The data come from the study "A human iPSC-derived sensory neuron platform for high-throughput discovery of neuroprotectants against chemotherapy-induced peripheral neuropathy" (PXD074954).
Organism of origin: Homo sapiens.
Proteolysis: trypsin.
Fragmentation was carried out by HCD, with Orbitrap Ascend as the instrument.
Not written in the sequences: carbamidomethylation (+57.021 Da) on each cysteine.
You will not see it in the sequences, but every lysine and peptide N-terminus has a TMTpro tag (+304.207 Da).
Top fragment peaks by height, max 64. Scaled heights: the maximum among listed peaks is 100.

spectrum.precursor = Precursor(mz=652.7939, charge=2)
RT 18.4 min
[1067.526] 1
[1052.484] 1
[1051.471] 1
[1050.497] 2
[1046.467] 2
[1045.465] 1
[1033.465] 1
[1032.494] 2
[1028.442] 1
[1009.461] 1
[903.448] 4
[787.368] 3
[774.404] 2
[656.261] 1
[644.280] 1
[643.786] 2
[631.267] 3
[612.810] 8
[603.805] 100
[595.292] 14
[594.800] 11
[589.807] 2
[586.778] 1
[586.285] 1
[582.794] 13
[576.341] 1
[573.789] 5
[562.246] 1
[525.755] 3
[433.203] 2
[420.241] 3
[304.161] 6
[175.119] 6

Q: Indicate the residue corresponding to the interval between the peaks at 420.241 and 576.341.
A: The gap comes to 156.100. The residue that fits is arginine (R), residue mass 156.101.

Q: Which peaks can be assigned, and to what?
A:
- y(1), 175.12
- y(2), 304.16
- y(3), 433.20
- y(4), 562.25
- b(1), 420.24
- b(2), 576.34
- y(5)-H3PO4, 631.27
- y(6)-H3PO4, 787.37
- b(4)-H3PO4, 774.40
- b(5)-H3PO4, 903.45
- b(6)-H3PO4, 1032.49
- parent-H3PO4++, 603.81
- parent-H2O++, 643.79
- parent-NH3++, 644.28

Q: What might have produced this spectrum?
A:
1) DRS[+79.9663]EEER - high

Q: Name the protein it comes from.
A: Moesin (MSN, P26038), residues 502 to 508.

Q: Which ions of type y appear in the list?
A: y1, y2, y3 and y4.

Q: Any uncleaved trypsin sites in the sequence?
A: Missed cleavages: 1; C-terminal to R2.

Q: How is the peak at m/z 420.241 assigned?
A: m/z 420.241 is labelled b(1), which refers to the first residue (D), charge 1+.